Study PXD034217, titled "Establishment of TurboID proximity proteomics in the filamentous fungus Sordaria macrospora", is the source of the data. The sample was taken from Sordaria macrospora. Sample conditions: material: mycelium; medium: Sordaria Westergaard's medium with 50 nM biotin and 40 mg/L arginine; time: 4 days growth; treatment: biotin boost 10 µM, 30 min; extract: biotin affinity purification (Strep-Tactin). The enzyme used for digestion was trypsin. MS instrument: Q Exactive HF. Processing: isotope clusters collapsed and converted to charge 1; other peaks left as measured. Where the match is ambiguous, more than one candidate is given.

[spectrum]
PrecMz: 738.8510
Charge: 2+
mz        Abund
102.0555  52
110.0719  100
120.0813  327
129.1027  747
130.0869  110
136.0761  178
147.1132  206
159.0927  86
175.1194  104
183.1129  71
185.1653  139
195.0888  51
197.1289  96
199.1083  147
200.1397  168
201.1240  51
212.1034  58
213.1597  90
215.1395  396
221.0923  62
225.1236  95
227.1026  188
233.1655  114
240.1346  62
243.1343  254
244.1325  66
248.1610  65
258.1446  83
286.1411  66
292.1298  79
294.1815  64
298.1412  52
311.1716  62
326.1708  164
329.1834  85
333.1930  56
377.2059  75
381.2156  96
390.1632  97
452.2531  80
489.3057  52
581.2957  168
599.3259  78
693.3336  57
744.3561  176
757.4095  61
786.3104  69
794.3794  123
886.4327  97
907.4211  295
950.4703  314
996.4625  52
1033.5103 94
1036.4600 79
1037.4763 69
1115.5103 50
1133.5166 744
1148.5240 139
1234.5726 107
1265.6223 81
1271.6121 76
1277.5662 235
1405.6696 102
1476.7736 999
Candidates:
* AKEDFESAFASFK, confident, 99%
Modified residues: none
Chemical formula: C68H97N15O22
Matched intensity: 30%
Protein match: EDE1 protein (SMACR_08160, A0A8S8ZCT8)
Organism: Sordaria macrospora
Measured neutral mass: 1475.687 Da
Order not fixed by the main ion series: E6-A8
Peak identities: immonium E (102.0555), immonium F (120.0813), y1-H2O+ (129.1027), y1-NH3+ (130.0869), y1+ (147.1132), b2-NH3+ (183.1129), b2+ (200.1397), y2+ (294.1815), b3-H2O+ (311.1716), b3+ (329.1834), y3+ (381.2156), y4+ (452.2531), y5+ (599.3259), y8+ (886.4327), y9+ (1033.5103), y10+ (1148.5240), y11+ (1277.5662), y12+ (1405.6696)